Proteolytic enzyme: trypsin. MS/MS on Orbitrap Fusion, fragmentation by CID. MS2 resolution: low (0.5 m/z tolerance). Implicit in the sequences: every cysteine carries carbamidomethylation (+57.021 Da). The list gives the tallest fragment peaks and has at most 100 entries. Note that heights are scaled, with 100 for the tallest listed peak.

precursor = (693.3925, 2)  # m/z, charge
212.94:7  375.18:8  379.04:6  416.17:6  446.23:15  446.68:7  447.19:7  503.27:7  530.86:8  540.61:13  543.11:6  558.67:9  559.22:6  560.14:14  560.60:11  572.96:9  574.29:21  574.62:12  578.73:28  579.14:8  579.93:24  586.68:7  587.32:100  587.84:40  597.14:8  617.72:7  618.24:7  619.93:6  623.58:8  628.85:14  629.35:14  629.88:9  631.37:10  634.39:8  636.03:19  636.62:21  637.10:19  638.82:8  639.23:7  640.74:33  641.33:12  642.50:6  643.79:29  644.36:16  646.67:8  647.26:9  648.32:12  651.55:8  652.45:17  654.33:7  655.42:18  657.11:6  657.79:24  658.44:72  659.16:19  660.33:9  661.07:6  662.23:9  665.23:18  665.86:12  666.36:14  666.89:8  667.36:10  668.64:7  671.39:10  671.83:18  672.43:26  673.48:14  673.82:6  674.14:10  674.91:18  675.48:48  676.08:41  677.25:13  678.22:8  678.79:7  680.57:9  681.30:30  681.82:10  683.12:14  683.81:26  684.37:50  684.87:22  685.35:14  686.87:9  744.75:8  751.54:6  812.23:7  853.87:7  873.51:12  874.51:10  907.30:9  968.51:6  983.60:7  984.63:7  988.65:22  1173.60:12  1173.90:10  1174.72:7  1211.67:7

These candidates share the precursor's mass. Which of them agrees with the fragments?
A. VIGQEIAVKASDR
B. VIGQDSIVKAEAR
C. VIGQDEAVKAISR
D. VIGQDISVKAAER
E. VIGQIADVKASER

C fits best. b and y ions with a match: 9 for A, 13 for B, 15 for C, 13 for D and 7 for E.

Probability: 99%
What each peak is:
375.18	y3
446.23	y4
574.29	y5
587.32	y11 2+
655.42	y6-H2O
684.37	precursor-H2O 2+
812.23	b8
873.51	y8
983.60	a10
988.65	y9
1173.60	y11
1211.67	b12